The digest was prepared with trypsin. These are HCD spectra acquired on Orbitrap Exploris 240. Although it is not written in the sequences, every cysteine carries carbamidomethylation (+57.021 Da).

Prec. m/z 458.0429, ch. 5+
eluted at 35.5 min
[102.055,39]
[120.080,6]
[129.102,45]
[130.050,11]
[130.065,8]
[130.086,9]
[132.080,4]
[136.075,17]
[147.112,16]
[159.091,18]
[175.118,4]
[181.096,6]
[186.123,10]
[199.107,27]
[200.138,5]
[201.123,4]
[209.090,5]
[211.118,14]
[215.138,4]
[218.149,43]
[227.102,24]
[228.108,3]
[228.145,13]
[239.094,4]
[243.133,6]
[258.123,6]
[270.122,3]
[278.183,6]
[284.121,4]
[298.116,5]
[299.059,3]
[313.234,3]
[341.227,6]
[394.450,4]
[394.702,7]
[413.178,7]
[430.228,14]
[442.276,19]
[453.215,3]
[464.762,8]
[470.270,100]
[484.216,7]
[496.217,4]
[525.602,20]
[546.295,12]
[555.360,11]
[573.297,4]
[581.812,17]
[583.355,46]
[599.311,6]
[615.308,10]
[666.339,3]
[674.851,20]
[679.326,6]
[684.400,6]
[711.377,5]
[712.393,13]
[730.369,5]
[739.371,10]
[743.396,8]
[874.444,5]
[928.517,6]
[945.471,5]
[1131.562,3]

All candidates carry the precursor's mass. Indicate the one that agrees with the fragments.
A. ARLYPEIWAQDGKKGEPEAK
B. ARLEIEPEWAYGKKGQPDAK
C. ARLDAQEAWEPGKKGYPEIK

B, i.e. ARLEIEPEWAYGKKGQPDAK.

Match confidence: 99%
Assigned peaks: 102.055 [E immonium], 129.102 [y(1)-H2O], 130.086 [y(1)-NH3], 136.075 [Y immonium], 147.112 [y(1)], 159.091 [W immonium], 186.123 [internal GK], 199.107 [internal EP-CO], 200.138 [y(2)-H2O], 201.123 [y(2)-NH3], 209.090 [internal EP-H2O], 211.118 [b(2)-NH3], 215.138 [internal LE-CO], 218.149 [y(2)], 227.102 [internal EP], 228.145 [b(2)], 243.133 [internal LE], 258.123 [internal WA], 284.121 [internal PDA], 313.234 [a(3)], 341.227 [b(3)], 413.178 [internal PEW], 430.228 [y(4)], 442.276 [a(4)], 464.762 [y(9)²⁺], 470.270 [b(4)], 484.216 [internal PEWA], 525.602 [y(14)³⁺], 546.295 [y(10)²⁺], 555.360 [a(5)], 573.297 [y(11)-NH3²⁺], 581.812 [y(11)²⁺], 583.355 [b(5)], 615.308 [y(6)], 666.339 [y(12)-NH3²⁺], 674.851 [y(12)²⁺], 684.400 [a(6)], 712.393 [b(6)], 730.369 [y(13)-H2O²⁺], 739.371 [y(13)²⁺], 743.396 [y(7)], 928.517 [y(9)]